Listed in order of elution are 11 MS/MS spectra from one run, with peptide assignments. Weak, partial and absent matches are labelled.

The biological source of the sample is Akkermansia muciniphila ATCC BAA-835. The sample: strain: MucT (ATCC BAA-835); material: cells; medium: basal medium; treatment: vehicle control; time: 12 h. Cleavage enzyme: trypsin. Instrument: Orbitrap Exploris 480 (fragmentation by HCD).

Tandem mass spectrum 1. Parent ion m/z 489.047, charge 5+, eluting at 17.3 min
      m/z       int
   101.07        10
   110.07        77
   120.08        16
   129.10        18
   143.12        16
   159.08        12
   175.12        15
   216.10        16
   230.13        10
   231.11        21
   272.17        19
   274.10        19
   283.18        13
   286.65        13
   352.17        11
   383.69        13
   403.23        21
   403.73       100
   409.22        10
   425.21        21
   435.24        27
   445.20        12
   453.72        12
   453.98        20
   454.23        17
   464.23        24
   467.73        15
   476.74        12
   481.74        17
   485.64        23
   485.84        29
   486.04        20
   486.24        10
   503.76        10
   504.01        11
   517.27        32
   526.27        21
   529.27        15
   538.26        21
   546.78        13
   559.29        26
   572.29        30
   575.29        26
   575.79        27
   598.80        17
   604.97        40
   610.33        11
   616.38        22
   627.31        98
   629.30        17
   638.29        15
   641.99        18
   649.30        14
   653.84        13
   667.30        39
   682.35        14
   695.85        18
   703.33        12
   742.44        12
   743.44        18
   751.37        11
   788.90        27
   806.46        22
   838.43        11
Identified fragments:
175.12: y1 +R
517.27: y9++
598.80: y10++ +Y
627.31: y11++ +G
695.85: y12++ +H
464.23: y12+++
788.90: y14++ +SV
838.43: y15++ +V
559.29: y15+++
604.97: y16+++ +H
629.30: b6
383.69: b7++ +H
476.74: b9++ +VS
526.27: b10++ +V
230.13: y4-NH3++
467.73: b9-H2O++
101.07: a1
485.64: parent-NH3^5
110.07: immonium H
120.08: immonium F
485.84: parent-NH3^5 13C
486.04: parent-NH3^5 13C2
486.24: parent-NH3^5 13C3
What it could be:
- QFAT[-18.0106]AQHVSVHGYNGRETLTSR - 35%
Precursor neutral mass: 2440.199 Da

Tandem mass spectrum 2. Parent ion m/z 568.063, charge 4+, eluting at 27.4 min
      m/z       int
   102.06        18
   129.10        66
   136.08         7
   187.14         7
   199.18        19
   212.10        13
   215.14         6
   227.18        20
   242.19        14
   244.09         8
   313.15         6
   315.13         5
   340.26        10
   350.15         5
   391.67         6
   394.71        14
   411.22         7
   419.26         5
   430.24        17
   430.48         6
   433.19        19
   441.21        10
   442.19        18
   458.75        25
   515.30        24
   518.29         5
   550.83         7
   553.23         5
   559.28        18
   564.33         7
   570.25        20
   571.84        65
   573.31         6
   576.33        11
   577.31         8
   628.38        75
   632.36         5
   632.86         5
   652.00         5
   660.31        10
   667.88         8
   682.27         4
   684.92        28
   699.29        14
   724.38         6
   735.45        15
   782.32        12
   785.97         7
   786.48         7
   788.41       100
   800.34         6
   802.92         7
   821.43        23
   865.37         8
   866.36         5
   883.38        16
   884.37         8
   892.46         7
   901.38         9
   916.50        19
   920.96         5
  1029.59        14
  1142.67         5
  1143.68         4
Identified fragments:
576.33: y4
788.41: y6 +PD
394.71: y6++
916.50: y7 +K
458.75: y7++
1029.59: y8 +L
515.30: y8++
1142.67: y9 +L
571.84: y9++
628.38: y10++ +I
419.26: y10+++
684.92: y11++ +L
735.45: y12++ +T
785.97: y13++ +T
212.10: b2 +PN
313.15: b3 +T
441.21: b4 +Q
570.25: b5 +E
699.29: b6 +E
800.34: b7 +T
901.38: b8 +T
129.10: y1-H2O
553.23: b5-NH3
682.27: b6-NH3
883.38: b8-H2O
187.14: int. TL-CO
199.18: int. LI-CO
215.14: int. TL
227.18: int. LI
242.19: int. LK
340.26: int. LIL
102.06: immonium E
786.48: y13++ 13C
What it could be:
- PNTQEETTLILLKPDC[+71.0371]VRK - 70%
Precursor neutral mass: 2268.223 Da

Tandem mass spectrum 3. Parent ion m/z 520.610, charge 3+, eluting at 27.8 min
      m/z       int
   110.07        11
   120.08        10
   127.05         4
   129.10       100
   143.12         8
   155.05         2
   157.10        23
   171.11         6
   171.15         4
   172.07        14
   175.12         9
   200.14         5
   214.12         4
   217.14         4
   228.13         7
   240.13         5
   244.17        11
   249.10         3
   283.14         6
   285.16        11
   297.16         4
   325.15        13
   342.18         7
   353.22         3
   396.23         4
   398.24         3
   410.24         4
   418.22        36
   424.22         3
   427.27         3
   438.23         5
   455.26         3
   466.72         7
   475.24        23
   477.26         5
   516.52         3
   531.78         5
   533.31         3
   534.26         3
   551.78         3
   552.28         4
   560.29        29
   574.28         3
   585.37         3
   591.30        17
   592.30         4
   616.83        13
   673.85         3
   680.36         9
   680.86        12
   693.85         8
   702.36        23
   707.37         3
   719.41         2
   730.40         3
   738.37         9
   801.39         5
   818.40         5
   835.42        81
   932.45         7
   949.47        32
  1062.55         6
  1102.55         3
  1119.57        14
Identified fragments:
175.12: y1 +R
477.26: y3 +C[+71.0371]K
591.30: y4 +N
738.37: y5 +F
835.42: y6 +P
418.22: y6++
949.47: y7 +N
475.24: y7++
1062.55: y8 +L
531.78: y8++
1119.57: y9 +G
560.29: y9++
616.83: y10++ +L
673.85: y11++ +N
702.36: y12++ +G
157.10: b2 +GV
214.12: b3 +G
574.28: y4-NH3
818.40: y6-NH3
932.45: y7-NH3
466.72: y7-NH3++
1102.55: y9-NH3
551.78: y9-NH3++
693.85: y12-NH3++
424.22: b5-NH3
129.10: a2
143.12: int. LG-CO
171.11: int. LG
172.07: int. GN
200.14: int. NL-CO
228.13: int. NL
285.16: int. GNL
342.18: int. GNLG
398.24: int. NLGL
120.08: immonium F
552.28: y9-NH3++ 13C
What it could be:
- GVGNLGLNPFNC[+71.0371]KR - 75%
Precursor neutral mass: 1558.808 Da

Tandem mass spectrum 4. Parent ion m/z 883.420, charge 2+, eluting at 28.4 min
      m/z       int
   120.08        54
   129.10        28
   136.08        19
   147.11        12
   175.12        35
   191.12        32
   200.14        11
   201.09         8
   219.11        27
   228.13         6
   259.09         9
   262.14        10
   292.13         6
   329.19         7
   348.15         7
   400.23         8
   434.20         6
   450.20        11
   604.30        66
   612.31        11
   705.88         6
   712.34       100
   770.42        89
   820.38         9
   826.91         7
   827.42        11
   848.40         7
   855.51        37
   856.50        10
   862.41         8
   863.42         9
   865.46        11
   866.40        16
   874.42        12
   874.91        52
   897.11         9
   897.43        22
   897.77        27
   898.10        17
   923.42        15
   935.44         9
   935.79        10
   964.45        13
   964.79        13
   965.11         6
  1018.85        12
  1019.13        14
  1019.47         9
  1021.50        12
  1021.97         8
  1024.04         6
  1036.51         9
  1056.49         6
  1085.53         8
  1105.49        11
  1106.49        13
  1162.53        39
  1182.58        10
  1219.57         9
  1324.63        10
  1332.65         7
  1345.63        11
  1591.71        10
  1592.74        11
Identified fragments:
175.12: y1 +R
434.20: y4 +GSD
604.30: y6 +LG
866.40: y8 +FD
923.42: y9 +G
1036.51: y10 +I
712.34: y13++ +GC[+71.0371]R
228.13: b2 +NL
1162.53: b10
1332.65: b12 +LG
1591.71: b15 +GSD
1019.47: y10-NH3
200.14: a2
874.91: parent-NH3++
120.08: immonium F
What it could be:
- NLDGC[+71.0371]RIGFDLGGSDR - 70%
Precursor neutral mass: 1764.825 Da

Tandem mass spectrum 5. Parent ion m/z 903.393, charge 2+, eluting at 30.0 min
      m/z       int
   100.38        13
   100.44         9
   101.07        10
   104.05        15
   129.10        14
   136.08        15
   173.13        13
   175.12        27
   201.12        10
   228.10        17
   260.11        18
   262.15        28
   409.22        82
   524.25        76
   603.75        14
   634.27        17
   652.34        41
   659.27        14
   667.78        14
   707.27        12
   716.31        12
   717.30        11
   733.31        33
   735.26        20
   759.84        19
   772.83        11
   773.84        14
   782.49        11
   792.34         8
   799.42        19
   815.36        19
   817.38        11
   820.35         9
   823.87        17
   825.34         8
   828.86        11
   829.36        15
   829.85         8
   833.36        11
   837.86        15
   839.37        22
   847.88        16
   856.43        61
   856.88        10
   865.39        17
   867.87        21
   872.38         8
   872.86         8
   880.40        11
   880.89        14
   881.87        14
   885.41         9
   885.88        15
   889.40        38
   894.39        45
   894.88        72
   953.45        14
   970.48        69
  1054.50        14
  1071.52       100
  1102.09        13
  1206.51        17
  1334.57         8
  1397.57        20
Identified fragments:
175.12: y1 +R
262.15: y2 +S
409.22: y3 +F
524.25: y4 +D
652.34: y5 +K
799.42: y6 +F
856.43: y7 +G
970.48: y8 +N
1071.52: y9 +T
867.87: y15++
735.26: b7
1397.57: b13
772.83: b14++ +F
953.45: y8-NH3
1054.50: y9-NH3
716.31: y12-H2O++
707.27: a7
894.39: parent-H2O++
894.88: parent-NH3++
101.07: immonium Q
104.05: immonium M
What it could be:
- ACS[-18.0106]IM[+15.9949]QCTNGFKDFSR - 55%
Precursor neutral mass: 1804.771 Da

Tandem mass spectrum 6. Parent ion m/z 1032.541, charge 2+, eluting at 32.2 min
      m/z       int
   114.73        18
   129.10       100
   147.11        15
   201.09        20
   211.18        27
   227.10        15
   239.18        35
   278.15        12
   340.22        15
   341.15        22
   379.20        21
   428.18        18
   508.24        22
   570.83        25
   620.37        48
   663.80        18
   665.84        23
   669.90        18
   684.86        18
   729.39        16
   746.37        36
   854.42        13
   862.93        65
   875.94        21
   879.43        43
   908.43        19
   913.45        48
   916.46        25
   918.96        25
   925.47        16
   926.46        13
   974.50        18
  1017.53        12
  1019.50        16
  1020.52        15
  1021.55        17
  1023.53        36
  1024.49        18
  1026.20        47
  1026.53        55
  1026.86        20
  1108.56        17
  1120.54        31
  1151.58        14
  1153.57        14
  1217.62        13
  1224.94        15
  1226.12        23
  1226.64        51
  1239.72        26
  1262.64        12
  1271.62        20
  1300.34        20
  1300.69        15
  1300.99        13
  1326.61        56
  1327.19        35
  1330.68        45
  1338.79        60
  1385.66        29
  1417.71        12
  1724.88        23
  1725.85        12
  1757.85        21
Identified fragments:
147.11: y1 +K
278.15: y2 +M
379.20: y3 +T
508.24: y4 +E
908.43: y8
1108.56: y10 +SI
1271.62: y11 +Y
1385.66: y12 +N
862.93: y15++ +PNK
913.45: y16++ +T
239.18: b2 +[+26.0157]-LV
340.22: b3 +T
729.39: b13++
129.10: y1-H2O
854.42: y15-NH3++
1026.53: b9-NH3
684.86: b12-H2O++
211.18: a2
1023.53: parent-H2O++
What it could be:
- [+26.0157]-LVTPNKNYSITEAVETMK - 85%
Organism: Akkermansia muciniphila; Precursor neutral mass: 2063.067 Da

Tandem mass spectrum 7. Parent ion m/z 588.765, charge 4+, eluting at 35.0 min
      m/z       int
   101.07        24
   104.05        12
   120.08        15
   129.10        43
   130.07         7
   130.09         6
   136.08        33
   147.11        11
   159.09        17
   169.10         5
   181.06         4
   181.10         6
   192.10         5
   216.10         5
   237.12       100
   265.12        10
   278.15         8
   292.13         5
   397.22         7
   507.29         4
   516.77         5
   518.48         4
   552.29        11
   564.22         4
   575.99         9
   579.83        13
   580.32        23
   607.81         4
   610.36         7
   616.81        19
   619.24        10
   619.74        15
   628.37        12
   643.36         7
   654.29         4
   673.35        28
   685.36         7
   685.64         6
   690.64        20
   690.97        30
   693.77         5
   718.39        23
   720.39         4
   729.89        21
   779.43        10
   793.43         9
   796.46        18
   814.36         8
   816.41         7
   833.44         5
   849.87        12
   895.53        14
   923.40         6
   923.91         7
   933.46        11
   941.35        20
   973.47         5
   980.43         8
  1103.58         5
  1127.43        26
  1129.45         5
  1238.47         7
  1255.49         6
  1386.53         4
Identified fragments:
147.11: y1 +K
169.10: y4+++ +T[-18.0106]KM[+15.9949]
941.35: y8
1127.43: y9 +W
564.22: y9++
1255.49: y10 +Q
1386.53: y11 +M
693.77: y11++
814.36: y13++ +KL
849.87: y14++ +A
923.40: y15++ +F
980.43: y16++ +N
265.12: b2 +TY
654.29: b5 +QNF
129.10: y1-H2O
130.09: y1-NH3
1238.47: y10-NH3
619.24: y10-H2O++
619.74: y10-NH3++
237.12: a2
292.13: int. YQ
101.07: immonium Q
104.05: immonium M
120.08: immonium F
136.08: immonium Y
159.09: immonium W
923.91: y15++ 13C
What it could be:
- TYQNFAKLMQWCDDCT[-18.0106]KM[+15.9949]K - 55%
- TYQNFAKLMQWCD[-18.0106]DCTKM[+15.9949]K - 15%
- TYQNFAKLMQWCDD[-18.0106]CTKM[+15.9949]K - 15%
These differ only in where the modification sits.
Organism: Akkermansia muciniphila; Precursor neutral mass: 2351.031 Da

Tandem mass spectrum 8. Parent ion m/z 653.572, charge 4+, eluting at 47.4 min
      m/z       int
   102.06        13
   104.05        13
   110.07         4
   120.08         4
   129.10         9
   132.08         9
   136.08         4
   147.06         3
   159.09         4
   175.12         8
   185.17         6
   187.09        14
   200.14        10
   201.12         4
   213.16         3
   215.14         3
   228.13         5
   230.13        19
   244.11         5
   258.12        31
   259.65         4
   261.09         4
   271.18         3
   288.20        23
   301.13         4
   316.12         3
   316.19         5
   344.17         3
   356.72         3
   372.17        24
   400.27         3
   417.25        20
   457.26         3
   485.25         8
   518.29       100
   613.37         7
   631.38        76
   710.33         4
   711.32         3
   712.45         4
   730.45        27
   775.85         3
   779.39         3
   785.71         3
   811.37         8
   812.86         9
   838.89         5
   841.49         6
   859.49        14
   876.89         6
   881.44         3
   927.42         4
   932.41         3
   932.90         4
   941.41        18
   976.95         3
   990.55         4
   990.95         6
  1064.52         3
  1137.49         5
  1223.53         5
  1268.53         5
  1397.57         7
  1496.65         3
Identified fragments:
175.12: y1 +R
288.20: y2 +L
417.25: y3 +E
518.29: y4 +T
259.65: y4++
631.38: y5 +L
316.19: y5++
730.45: y6 +V
859.49: y7 +E
258.12: b2 +AW
372.17: b3 +N
485.25: b4 +L
711.32: b11++
775.85: b12++ +E
811.37: b13++ +A
876.89: b14++ +M
941.41: b15++ +E
990.95: b16++ +V
271.18: y2-NH3
613.37: y5-H2O
356.72: y6-H2O++
932.41: b15-H2O++
932.90: b15-NH3++
230.13: a2
344.17: a3
457.26: a4
185.17: int. VL-CO
200.14: int. NL-CO
213.16: int. VL
215.14: int. LT
228.13: int. NL
261.09: int. ME
301.13: int. WN
316.12: int. DEA
102.06: immonium E
104.05: immonium M
120.08: immonium F
159.09: immonium W
What it could be:
- AWNLC[+71.0371]DEKKFDEAMEVLTELR - 70%
Precursor neutral mass: 2610.259 Da

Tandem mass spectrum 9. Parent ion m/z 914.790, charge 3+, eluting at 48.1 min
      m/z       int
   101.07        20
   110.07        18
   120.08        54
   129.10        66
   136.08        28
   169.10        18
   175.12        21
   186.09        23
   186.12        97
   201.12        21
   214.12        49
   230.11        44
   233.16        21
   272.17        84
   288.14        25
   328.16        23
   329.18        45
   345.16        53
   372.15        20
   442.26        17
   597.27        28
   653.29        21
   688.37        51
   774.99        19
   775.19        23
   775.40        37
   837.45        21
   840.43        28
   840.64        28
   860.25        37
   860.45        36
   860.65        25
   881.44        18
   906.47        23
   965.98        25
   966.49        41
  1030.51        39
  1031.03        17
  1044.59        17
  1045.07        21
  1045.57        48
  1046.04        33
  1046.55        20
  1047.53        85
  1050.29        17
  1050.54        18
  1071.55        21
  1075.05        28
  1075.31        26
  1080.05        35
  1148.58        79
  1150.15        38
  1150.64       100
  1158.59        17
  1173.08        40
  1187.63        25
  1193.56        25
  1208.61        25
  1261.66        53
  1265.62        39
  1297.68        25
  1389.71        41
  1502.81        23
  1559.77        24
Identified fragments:
688.37: y6
775.40: y7 +S
214.12: b2 +NV
328.16: b3 +N
129.10: y1-H2O
186.12: a2
101.07: immonium Q
120.08: immonium F
136.08: immonium Y
What it could be:
- NVNAGEVQGLLAQCYFKMSPPAFEK picked at isotope +1 - 55%
Precursor neutral mass: 2741.348 Da (M+1 peak)

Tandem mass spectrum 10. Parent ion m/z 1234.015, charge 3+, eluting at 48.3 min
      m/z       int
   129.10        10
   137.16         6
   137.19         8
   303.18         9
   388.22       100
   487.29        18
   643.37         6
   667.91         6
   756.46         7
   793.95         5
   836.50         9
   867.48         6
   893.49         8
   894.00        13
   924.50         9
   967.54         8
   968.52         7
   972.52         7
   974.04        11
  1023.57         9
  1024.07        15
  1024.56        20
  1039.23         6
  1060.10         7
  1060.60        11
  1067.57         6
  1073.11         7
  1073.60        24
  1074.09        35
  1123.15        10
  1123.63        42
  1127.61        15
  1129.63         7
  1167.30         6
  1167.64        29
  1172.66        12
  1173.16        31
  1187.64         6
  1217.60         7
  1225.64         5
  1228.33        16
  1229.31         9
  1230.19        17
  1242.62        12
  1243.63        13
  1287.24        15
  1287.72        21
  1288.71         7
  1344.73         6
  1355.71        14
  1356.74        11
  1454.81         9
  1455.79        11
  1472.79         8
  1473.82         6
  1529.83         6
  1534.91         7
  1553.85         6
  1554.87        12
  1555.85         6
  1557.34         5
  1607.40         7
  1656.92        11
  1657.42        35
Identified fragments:
388.22: y4
487.29: y5 +V
643.37: y7 +GV
756.46: y8 +L
1127.61: y13
1242.62: y14 +D
1355.71: y15 +I
1454.81: y16 +V
1553.85: y17 +V
1167.30: y34+++
1534.91: b14
836.50: b15++ +H
894.00: b16++ +D
967.54: b17++ +F
1024.56: b18++ +N
1074.09: b19++ +V
1123.63: b20++ +V
1173.16: b21++ +V
1287.24: b23++ +ID
1472.79: b28++
1607.40: b31++ +LGV
1656.92: b32++ +V
129.10: y1-H2O
1228.33: parent-NH3+++
1243.63: y14 13C
1657.42: b32++ 13C
What it could be:
- LSPPN[+0.9840]LKTRVSQVIHDFNVVVIDGGAADLGVVPGSK - 45%
- LSPPNLKTRVSQ[+0.9840]VIHDFNVVVIDGGAADLGVVPGSK - 35%
These differ only in where the modification sits.
Precursor neutral mass: 3699.023 Da

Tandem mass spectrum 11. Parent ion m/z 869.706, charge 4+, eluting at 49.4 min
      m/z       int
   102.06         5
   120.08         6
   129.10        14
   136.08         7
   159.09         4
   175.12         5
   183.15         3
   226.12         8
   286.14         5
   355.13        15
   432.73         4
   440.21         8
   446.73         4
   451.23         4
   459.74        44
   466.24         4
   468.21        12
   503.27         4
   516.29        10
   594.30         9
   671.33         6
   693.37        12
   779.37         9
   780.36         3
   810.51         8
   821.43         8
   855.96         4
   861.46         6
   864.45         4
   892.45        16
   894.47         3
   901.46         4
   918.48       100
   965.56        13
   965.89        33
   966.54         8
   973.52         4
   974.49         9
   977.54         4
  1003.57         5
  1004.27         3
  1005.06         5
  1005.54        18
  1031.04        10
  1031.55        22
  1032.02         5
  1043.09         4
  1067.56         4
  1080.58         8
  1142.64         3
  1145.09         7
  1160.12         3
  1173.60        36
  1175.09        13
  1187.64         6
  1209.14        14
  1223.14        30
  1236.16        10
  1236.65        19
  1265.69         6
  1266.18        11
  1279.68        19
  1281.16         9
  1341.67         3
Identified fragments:
175.12: y1 +R
466.24: y3 +QY
594.30: y4 +Q
693.37: y5 +V
821.43: y6 +Q
918.48: y7 +P
459.74: y7++
516.29: y8++ +L
1236.16: y20++
779.37: b7
892.45: b8 +I
446.73: b8++
1005.54: b9 +L
503.27: b9++
974.49: b16++
1031.04: b17++ +L
1080.58: b18++ +V
1145.09: b19++ +E
1173.60: b20++ +G
1223.14: b21++ +V
1279.68: b22++ +L
901.46: y7-NH3
451.23: y7-NH3++
226.12: int. PQ
286.14: int. VEG
102.06: immonium E
136.08: immonium Y
159.09: immonium W
1031.55: b17++ 13C
1236.65: y20++ 13C
What it could be:
- AGRTETYILPSWIC[+71.0371]RELVEGVLPQVQQYR - 65%
Precursor neutral mass: 3474.795 Da